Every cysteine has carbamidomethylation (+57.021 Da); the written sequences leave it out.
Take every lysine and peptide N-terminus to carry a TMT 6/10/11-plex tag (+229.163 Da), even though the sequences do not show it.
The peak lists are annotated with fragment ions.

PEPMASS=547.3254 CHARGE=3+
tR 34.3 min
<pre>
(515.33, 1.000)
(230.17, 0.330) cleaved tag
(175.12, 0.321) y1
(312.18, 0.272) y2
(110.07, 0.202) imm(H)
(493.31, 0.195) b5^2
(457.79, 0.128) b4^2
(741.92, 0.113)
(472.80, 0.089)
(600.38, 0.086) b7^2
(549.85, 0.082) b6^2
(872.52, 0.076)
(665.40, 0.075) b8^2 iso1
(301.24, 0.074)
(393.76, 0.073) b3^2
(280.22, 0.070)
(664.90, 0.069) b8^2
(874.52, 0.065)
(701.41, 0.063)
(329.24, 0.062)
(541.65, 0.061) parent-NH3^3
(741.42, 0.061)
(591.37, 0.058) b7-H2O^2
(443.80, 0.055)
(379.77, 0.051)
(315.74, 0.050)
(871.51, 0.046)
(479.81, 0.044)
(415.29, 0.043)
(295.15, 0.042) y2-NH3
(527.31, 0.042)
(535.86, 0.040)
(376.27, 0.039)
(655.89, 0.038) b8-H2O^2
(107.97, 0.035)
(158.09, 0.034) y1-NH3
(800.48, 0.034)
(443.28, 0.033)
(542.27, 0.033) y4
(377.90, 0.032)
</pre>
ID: KAQQAITEHR
Match confidence: confident
Other contenders: none
Mods: only the fixed ones
Formula: C65[13C]8H124N20[15N]2O20
Monoisotopic mass: 1638.9571 Da
Precursor mass error: -1.7 ppm
Matched intensity: 49%
Backbone bonds with an ion: 7 of 9
Taxon: Mus musculus

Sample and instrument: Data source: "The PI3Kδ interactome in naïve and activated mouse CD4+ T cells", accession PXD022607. Taxonomy: Mus musculus. The sample: material: CD4+ T cell blasts; extract: streptavidin affinity purification; mixed: p110δ-AviTag vs control pull-down, unstimulated vs TCR-stimulated. The digestion used trypsin. Which instrument and fragmentation? Q Exactive Plus and HCD.